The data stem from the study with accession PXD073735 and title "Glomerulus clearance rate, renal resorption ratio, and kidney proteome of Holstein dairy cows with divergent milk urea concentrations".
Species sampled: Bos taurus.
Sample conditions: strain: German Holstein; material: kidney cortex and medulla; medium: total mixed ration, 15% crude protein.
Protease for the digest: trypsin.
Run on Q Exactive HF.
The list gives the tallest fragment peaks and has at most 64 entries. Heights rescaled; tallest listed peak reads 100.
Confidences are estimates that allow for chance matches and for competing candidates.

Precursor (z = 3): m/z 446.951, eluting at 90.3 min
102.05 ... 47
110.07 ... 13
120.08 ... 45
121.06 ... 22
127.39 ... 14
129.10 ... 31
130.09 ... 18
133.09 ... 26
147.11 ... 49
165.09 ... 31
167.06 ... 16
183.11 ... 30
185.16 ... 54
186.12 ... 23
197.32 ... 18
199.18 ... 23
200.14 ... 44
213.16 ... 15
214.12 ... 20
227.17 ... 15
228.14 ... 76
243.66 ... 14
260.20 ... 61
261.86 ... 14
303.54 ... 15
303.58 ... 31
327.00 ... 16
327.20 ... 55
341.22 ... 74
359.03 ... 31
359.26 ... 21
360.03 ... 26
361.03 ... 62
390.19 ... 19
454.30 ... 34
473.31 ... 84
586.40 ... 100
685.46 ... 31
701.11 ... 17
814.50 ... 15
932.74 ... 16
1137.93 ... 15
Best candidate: NLLLAEVINVIK
Match confidence: 0.99
Chemical formula: C62H111N15O17; Explained intensity: 64%; Bond coverage: 10 of 11; Observed mass: 1337.831 Da
Marked peaks:
mz,ion
147.11,y1+
260.20,y2+
359.26,y3+
473.31,y4+
586.40,y5+
685.46,y6+
814.50,y7+
228.14,b2+
341.22,b3+
454.30,b4+
129.10,y1-H2O+
130.09,y1-NH3+
200.14,a2+
185.16,VI-CO internal
186.12,NV-CO internal
199.18,LL-CO internal
213.16,VI internal
214.12,NV internal
227.17,LL internal
327.20,VIN internal
102.05,immonium E